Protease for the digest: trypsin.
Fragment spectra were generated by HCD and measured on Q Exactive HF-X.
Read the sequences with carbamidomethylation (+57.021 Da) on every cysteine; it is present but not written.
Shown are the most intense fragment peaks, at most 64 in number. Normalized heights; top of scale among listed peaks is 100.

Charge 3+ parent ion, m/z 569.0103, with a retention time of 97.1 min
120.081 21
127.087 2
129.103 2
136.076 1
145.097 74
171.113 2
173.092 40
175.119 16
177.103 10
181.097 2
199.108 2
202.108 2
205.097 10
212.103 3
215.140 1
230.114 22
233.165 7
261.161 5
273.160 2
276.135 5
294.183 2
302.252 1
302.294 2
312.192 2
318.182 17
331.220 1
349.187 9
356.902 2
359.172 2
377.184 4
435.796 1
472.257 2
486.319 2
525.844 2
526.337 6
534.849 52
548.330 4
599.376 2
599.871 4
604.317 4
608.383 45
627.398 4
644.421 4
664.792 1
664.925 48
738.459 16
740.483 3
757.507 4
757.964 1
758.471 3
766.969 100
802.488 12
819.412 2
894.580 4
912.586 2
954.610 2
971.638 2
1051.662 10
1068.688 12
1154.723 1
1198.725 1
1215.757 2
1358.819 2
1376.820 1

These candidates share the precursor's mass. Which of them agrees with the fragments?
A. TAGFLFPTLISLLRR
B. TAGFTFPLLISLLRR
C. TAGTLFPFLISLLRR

TAGFLFPTLISLLRR, listed as A. Matched b and y ions: 18 for A, 12 for B and 10 for C.

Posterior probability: 99%
Ions assigned:
ion	m/z
Imm-F	120.081
a2	145.097
int PT-CO	171.113
b2	173.092
y1	175.119
int GF-CO	177.103
int PT-H2O	181.097
int PT	199.108
int GF	205.097
b3-H2O	212.103
int TL	215.140
b3	230.114
int FL-CO	233.165
int FL	261.161
int AGF	276.135
int PTL-H2O	294.183
int PTL	312.192
int GFL	318.182
y2	331.220
a4	349.187
b4-H2O	359.172
b4	377.184
y7²⁺	435.796
b5-H2O	472.257
y8²⁺	486.319
y9-H2O²⁺	525.844
y9-NH3²⁺	526.337
y9²⁺	534.849
y10-H2O²⁺	599.376
y10-NH3²⁺	599.871
y10²⁺	608.383
y5-NH3	627.398
y5	644.421
y11²⁺	664.925
y12²⁺	738.459
y6-NH3	740.483
y6	757.507
y13-H2O²⁺	757.964
y13²⁺	766.969
y14²⁺	802.488
y8-NH3	954.610
y8	971.638
y9-NH3	1051.662
y9	1068.688
y10-NH3	1198.725
y10	1215.757